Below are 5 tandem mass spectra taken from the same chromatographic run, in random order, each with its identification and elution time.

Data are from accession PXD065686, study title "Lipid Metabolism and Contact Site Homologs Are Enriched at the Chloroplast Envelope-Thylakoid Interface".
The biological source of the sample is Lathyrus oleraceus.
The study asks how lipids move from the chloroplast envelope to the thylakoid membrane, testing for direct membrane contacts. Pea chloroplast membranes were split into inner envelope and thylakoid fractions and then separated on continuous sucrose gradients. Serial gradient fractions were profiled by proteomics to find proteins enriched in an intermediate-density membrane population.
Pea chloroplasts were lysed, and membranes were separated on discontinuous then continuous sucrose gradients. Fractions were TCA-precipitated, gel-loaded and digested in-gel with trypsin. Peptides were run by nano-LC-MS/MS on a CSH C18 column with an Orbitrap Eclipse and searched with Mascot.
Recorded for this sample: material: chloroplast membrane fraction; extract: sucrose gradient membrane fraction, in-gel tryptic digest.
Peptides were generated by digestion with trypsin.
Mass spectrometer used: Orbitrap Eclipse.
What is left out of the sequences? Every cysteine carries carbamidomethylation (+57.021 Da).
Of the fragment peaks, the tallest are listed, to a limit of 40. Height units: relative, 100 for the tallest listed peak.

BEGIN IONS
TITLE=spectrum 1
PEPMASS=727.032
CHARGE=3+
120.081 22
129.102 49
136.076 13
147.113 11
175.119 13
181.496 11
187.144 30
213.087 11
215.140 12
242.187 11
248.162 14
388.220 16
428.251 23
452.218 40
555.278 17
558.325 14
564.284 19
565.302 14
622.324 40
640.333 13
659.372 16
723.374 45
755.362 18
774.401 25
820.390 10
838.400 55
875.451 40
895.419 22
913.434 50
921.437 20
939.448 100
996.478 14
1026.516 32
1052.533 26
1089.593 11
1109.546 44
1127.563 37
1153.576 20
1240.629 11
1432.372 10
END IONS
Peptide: IKADPDN(+0.98)GTITITDTGIGM(+15.99)TK
Confidence: 0.98
Alternatives: n/a
Annotated peaks: 129.102 [y1-18], 147.113 [y1], 187.144 [TI-28 internal], 213.087 [DP internal], 215.140 [TI internal], 242.187 [b2], 248.162 [y2], 388.220 [y4-64], 428.251 [b4], 452.218 [y4], 555.278 [b11-18^2+], 558.325 [y6-64], 564.284 [b11^2+], 565.302 [y5], 622.324 [y6], 640.333 [b6], 659.372 [y7-64], 723.374 [y7], 755.362 [b7], 774.401 [y8-64], 820.390 [y8-18], 838.400 [y8], 875.451 [y9-64], 895.419 [b9-18], 913.434 [b9], 921.437 [y9-18], 939.448 [y9], 1026.516 [b10], 1052.533 [y10], 1109.546 [b11-18], 1127.563 [b11], 1153.576 [y11]
RT: 61.4 min

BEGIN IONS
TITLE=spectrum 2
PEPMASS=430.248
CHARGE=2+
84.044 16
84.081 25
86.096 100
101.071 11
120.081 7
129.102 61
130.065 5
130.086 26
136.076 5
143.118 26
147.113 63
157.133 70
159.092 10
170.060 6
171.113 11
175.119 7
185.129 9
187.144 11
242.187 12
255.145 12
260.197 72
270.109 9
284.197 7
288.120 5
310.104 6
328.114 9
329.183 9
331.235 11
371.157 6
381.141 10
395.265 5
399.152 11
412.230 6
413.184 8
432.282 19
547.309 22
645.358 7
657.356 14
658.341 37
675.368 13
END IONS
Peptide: ALQN(+0.98)TALK
Confidence: 0.99
Alternatives: n/a
Annotated peaks: 84.044 [imm. Q-17], 84.081 [imm. K-17], 86.096 [imm. L/I], 101.071 [imm. Q], 129.102 [y1-18], 130.086 [y1-17], 147.113 [y1], 157.133 [a2], 185.129 [b2], 242.187 [y2-18], 260.197 [y2], 270.109 [N(+0.98)TA-18 internal], 288.120 [N(+0.98)TA internal], 329.183 [y6-18^2+], 331.235 [y3], 432.282 [y4], 547.309 [y5], 657.356 [y6-18], 658.341 [y6-17], 675.368 [y6]
RT: 19.0 min

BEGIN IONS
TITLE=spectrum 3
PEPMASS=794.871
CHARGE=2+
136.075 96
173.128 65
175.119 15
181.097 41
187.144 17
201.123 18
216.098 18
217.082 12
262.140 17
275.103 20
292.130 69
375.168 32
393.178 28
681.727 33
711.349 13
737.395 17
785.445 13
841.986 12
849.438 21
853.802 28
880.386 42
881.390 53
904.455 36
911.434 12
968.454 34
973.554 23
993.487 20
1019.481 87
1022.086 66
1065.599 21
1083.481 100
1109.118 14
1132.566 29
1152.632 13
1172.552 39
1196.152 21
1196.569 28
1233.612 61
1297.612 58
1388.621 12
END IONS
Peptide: YQTLN(+0.98)GAEFM(+15.99)LER
Confidence: 0.99
Alternatives: n/a
Annotated peaks: 136.075 [imm. Y], 175.119 [y1], 275.103 [b2-17], 292.130 [b2], 375.168 [b3-18], 393.178 [b3], 711.349 [y5], 904.455 [y8-64], 911.434 [y7], 968.454 [y8], 1019.481 [y9-64], 1083.481 [y9], 1132.566 [y10-64], 1196.569 [y10], 1233.612 [y11-64], 1297.612 [y11]
RT: 69.1 min

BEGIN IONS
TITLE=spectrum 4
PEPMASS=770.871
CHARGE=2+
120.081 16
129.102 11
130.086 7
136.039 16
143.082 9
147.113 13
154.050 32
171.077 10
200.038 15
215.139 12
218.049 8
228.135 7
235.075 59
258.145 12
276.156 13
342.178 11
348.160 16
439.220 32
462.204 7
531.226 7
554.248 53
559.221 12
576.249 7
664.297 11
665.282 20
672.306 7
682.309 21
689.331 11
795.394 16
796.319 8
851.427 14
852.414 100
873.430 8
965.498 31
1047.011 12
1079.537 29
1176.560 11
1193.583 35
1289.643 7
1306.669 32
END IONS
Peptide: SM(+15.99)LNNLGLQN(+0.98)YEK
Confidence: 0.99
Alternatives: n/a
Annotated peaks: 129.102 [y1-18], 130.086 [y1-17], 147.113 [y1], 171.077 [b2-64], 228.135 [LN internal], 235.075 [b2], 258.145 [y2-18], 276.156 [y2], 342.178 [LNN internal], 348.160 [b3], 439.220 [y3], 462.204 [b4], 554.248 [y4], 559.221 [b5-17], 576.249 [b5], 664.297 [y5-18], 665.282 [y5-17], 672.306 [b6-17], 682.309 [y5], 689.331 [b6], 795.394 [y6], 852.414 [y7], 965.498 [y8], 1079.537 [y9], 1176.560 [y10-17], 1193.583 [y10], 1289.643 [y11-17], 1306.669 [y11]
RT: 57.9 min

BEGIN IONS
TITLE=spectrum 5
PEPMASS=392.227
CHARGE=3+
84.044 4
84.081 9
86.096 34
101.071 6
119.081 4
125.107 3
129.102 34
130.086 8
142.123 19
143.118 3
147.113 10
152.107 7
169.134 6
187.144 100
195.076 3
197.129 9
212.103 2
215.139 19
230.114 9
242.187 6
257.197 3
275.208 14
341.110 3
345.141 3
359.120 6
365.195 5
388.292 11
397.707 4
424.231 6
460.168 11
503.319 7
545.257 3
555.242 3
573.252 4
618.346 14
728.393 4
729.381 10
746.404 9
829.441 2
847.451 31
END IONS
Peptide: ITLTQDDLKK
Confidence: 0.99
Alternatives: n/a
Annotated peaks: 84.044 [imm. Q-17], 84.081 [imm. K-17], 86.096 [imm. L/I], 101.071 [imm. Q], 129.102 [y1-18], 130.086 [y1-17], 147.113 [y1], 187.144 [a2], 197.129 [b2-18], 212.103 [TQ-18 internal], 215.139 [b2], 230.114 [TQ internal], 242.187 [LK internal], 257.197 [y2-18], 275.208 [y2], 345.141 [TQD internal], 359.120 [QDD internal], 365.195 [y6-17^2+], 388.292 [y3], 424.231 [y7^2+], 460.168 [TQDD internal], 503.319 [y4], 618.346 [y5], 728.393 [y6-18], 729.381 [y6-17], 746.404 [y6], 829.441 [y7-18], 847.451 [y7]
RT: 29.1 min